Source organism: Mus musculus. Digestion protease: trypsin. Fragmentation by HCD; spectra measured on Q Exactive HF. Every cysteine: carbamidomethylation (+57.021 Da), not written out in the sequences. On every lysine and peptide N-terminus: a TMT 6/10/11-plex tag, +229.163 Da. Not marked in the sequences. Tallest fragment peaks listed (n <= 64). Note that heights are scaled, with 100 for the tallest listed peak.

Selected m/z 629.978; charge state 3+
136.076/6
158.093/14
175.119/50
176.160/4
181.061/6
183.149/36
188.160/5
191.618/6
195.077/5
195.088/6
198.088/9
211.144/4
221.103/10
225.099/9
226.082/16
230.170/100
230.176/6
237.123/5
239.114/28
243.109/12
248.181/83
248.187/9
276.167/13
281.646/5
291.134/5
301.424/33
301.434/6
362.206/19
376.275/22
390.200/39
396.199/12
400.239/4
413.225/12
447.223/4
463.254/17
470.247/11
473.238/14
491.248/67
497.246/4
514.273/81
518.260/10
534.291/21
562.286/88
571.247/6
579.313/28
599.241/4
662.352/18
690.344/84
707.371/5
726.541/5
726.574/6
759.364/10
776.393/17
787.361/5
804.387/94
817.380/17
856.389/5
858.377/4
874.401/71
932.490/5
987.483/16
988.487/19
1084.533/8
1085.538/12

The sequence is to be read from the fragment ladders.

Neutral precursor mass: 1886.912 Da, from m/z 629.978 at charge 3+.

The y-ion series, read from the C-terminus, with a start of 19.018 (water plus a proton):
y1 175.119: +156.101 = R
y2 276.167: +101.048 = T
y3 413.225: +137.058 = H
y4 514.273: +101.048 = T
y 817.380: +303.107 = unidentified residues
y 874.401: +57.021 = G
y 987.483: +113.082 = L/I
y 1084.533: +97.050 = P
Step from the final y ion to the whole peptide (MH+): 803.39 = unidentified residues

Reading from the N-terminal end, the b series starts at a proton (1.007):
b1 390.200: +389.193 = C(+57.02) with the terminal +229.16
b2 491.248: +101.048 = T
b3 562.286: +71.038 = A
b4 690.344: +128.058 = Q
b5 804.387: +114.043 = N

The steps fix CTAQNPLG{303.107}THTR, where a mass stands for residues that they leave open. Any L could be I.

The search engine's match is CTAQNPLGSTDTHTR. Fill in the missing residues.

- STD: calculated 303.107, observed 303.107
Calculated mass 1886.911 Da; observed 1886.912 Da.

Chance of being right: 0.99
What each peak is: {"158.093": "y1-NH3", "175.119": "y1", "183.149": "internal-PL-CO", "211.144": "internal-PL", "221.103": "internal-TH-H2O", "230.170": "tag ion", "239.114": "internal-TH", "243.109": "internal-QN", "276.167": "y2", "362.206": "a1", "390.200": "b1", "396.199": "y3-NH3", "413.225": "y3", "463.254": "a2", "473.238": "b2-H2O", "491.248": "b2", "497.246": "y4-NH3", "514.273": "y4", "534.291": "a3", "562.286": "b3", "662.352": "a4", "690.344": "b4", "776.393": "a5", "787.361": "b5-NH3", "804.387": "b5", "817.380": "y7", "856.389": "y8-H2O", "874.401": "y8", "987.483": "y9", "988.487": "y9 iso1", "1084.533": "y10"}